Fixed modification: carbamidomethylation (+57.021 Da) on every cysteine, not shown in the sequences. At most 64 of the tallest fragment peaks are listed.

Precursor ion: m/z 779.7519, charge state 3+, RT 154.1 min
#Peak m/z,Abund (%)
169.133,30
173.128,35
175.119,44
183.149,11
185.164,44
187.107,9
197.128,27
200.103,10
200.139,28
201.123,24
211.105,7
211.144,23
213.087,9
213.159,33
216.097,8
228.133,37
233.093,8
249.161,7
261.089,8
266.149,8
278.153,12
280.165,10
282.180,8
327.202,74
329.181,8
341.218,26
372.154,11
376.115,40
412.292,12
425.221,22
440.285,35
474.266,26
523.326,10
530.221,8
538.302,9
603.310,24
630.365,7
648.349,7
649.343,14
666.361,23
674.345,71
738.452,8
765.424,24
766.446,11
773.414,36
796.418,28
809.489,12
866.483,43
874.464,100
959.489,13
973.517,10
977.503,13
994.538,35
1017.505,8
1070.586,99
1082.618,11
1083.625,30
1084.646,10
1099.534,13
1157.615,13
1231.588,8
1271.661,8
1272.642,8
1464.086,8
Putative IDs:
  VINIINAAQENSPVTVAEALDR (high, 99%)
Mods: none
Molecular formula: C100H169N29O35
Calculated monoisotopic mass: 2336.2336 Da
Precursor error: +0.1 ppm
Explained intensity: 60%
Bonds covered: 14 of 21
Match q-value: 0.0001
Source protein: High affinity cAMP-specific and IBMX-insensitive 3',5'-cyclic phosphodiesterase 8B (Pde8b, E9Q4S1)
Location: 436-457
Protein's organism: Mus musculus
Matched peaks:
874.464 y8
1070.586 y10
327.202 b3
674.345 y6
185.164 a2
175.119 y1
228.133 internal IN
773.414 y7
173.128 internal VT-CO
440.285 b4
213.159 b2
169.133 internal PV-CO
200.139 internal IN-CO
197.128 internal PV
341.218 internal INI
474.266 y4
603.310 y5
201.123 internal VT
1157.615 y11
809.489 b8
412.292 a4
200.103 internal AQ
1271.661 y12
738.452 b7

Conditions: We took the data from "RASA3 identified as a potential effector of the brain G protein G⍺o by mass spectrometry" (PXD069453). The sample derives from Mus musculus. Experimental condition: material: whole brain lysate immunoprecipitate; treatment: anti-Gαo IP, GTPγS; dose: 100 µM nucleotide; extract: gel plug in-gel tryptic digest. The peptides come from proteins digested with trypsin. Instrument used: Q Exactive Plus. Fragmentation used: HCD.